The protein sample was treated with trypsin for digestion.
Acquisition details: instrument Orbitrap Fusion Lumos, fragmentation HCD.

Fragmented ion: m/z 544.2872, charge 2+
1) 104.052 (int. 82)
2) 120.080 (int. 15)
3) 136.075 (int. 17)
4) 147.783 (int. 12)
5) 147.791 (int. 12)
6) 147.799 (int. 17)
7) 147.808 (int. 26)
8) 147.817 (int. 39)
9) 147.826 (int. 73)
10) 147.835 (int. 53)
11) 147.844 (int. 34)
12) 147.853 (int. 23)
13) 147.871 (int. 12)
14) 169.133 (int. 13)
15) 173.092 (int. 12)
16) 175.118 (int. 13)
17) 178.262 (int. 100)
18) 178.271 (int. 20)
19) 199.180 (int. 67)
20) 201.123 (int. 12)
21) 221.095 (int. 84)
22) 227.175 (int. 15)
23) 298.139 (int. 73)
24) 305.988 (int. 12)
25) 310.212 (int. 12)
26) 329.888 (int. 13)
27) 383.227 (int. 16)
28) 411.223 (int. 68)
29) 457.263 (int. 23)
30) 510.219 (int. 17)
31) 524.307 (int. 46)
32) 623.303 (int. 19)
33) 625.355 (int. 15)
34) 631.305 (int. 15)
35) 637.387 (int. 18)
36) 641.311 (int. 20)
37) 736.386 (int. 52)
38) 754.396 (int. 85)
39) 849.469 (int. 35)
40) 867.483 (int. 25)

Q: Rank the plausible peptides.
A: LITEPAEIMA (secure, 99%)

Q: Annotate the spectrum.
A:
y2	221.095
y6	631.305
b2	227.175
b4	457.263
b6	625.355
b7	754.396
b8	867.483
b3-H2O	310.212
b7-H2O	736.386
b8-H2O	849.469
a2	199.180
int EPA	298.139
int PAEI	411.223
M immonium	104.052

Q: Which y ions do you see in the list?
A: y2 and y6.

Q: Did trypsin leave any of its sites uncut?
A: It has none.

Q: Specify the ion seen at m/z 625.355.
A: Identity of m/z 625.355: b6 - the first 6 residues (LITEPA), charge 1+.

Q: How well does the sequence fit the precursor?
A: The theoretical value, m/z 544.2888, yields a relative error of -3.0 ppm.